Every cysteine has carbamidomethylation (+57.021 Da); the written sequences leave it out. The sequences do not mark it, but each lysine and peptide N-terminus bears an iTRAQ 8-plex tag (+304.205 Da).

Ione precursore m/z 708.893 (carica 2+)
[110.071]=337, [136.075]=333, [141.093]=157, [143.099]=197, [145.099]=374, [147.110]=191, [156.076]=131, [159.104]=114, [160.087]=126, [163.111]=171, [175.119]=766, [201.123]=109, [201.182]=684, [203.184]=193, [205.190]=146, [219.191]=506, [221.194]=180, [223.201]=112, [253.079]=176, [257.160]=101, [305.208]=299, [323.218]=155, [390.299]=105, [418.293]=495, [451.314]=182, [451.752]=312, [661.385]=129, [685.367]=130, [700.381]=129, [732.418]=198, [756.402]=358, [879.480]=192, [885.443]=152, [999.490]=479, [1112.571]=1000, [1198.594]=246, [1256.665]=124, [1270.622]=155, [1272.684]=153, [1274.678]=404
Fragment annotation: 175.119 y1+ +R; 685.367 y5+; 756.402 y6+ +A; 885.443 y7+ +E; 999.490 y8+ +N; 418.293 b1+ +L; 661.385 b3+ +NE; 732.418 b4+ +A; 879.480 b5+ +F; 257.160 y2-NH3+; 390.299 a1+; 700.381 parent-NH3++; 136.075 Y immonium
First choice: LNEAFYTVR
Probability: 99%
Other possibilities: n/a
Formula: C58[13C]7H101N16[15N]O18
Theoretical neutral mass: 1415.7716 Da
Explained intensity: 34%
Bonds covered: 6 of 8
From protein: Laminin subunit alpha (C7M84_002668, A0A423TQC0)
Organism: Penaeus vannamei

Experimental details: The specimen is from Penaeus vannamei. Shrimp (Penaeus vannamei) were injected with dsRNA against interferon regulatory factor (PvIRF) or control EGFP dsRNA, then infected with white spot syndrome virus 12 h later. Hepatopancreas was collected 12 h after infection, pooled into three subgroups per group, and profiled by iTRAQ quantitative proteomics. Proteins were cut into peptides with trypsin. Instrument for these spectra: Q Exactive HF.